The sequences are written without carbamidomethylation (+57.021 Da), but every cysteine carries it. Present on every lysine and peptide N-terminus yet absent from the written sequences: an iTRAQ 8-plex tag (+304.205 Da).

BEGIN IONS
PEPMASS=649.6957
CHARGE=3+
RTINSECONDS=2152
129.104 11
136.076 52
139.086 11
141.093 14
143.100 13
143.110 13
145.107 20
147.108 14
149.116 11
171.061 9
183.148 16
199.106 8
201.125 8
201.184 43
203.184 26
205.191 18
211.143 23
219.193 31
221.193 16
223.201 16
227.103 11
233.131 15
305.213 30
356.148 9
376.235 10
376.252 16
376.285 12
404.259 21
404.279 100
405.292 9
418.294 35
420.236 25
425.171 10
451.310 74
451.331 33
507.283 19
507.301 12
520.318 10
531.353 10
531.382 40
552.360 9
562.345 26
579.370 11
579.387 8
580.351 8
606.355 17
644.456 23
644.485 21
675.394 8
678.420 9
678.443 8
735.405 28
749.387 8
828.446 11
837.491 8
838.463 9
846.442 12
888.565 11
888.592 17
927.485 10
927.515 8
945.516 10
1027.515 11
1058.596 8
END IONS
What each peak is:
immonium Y 136.08
whole tag 305.21
b1 376.25
y1 451.31
b2 507.28
y2-NH3 562.35
y2 579.37
b3 606.36
b4 735.41
b6 1027.52
Sequences that fit:
1. AMVEYEIDLQK (confidence 0.99)
Mods: only the fixed ones
Molecular formula: C73[13C]14H143N19[15N]2O26S
Error: +0.4 ppm
Matched intensity: 24%
Backbone bonds with an ion: 7 of 10
Protein: Poly [ADP-ribose] polymerase (PARP1, A0ABI7WKR3)
Location: 897-907
Order not fixed by the main ion series: Y5-E6, I7-L9

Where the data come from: The sample material stems from Felis catus. Sample conditions: time: 7 days post-infection. The peptides come from proteins digested with trypsin. Instrument | TripleTOF 5600.